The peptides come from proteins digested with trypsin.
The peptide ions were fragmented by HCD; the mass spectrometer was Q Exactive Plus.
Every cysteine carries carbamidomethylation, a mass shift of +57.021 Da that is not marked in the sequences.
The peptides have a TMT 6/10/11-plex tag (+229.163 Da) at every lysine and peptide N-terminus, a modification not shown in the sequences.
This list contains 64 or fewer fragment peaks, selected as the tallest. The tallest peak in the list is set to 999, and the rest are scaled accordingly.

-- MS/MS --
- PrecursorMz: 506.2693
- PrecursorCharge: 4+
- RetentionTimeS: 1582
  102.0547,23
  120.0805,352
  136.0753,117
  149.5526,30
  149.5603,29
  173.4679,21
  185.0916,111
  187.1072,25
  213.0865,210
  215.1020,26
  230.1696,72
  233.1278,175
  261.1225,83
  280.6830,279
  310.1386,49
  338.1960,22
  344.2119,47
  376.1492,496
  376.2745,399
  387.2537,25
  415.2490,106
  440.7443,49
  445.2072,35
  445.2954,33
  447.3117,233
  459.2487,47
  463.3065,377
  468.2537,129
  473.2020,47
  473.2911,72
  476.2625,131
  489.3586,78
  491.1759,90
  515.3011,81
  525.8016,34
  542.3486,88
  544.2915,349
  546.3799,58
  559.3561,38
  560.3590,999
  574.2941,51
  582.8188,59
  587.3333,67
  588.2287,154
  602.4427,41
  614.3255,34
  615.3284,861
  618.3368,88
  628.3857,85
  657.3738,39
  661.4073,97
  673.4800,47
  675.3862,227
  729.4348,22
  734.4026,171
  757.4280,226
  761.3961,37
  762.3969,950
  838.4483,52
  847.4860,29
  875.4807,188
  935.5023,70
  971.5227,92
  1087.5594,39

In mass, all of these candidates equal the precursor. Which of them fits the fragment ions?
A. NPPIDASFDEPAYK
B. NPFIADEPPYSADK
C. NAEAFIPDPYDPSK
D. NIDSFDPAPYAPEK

NAEAFIPDPYDPSK, candidate C.

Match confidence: almost certain, 99%
Peak annotations: 376.2745 y1 +K; 463.3065 y2 +S; 560.3590 y3 +P; 280.6830 y3++; 675.3862 y4 +D; 338.1960 y4++; 838.4483 y5 +Y; 935.5023 y6 +P; 468.2537 y6++; 574.2941 y8++ +PD; 344.2119 b1 +N; 415.2490 b2 +A; 544.2915 b3 +E; 615.3284 b4 +A; 762.3969 b5 +F; 875.4807 b6 +I; 1087.5594 b8 +PD; 445.2954 y2-H2O; 542.3486 y3-H2O; 657.3738 y4-H2O; 459.2487 y6-H2O++; 387.2537 a2; 587.3333 a4; 734.4026 a5; 847.4860 a6; 185.0916 internal PS; 213.0865 internal PD; 233.1278 internal PY-CO; 261.1225 internal PY; 310.1386 internal PDP; 376.1492 internal DPY; 473.2020 internal PDPY; 491.1759 internal DPYD; 588.2287 internal PDPYD; 102.0547 immonium E; 120.0805 immonium F; 136.0753 immonium Y; 230.1696 cleaved tag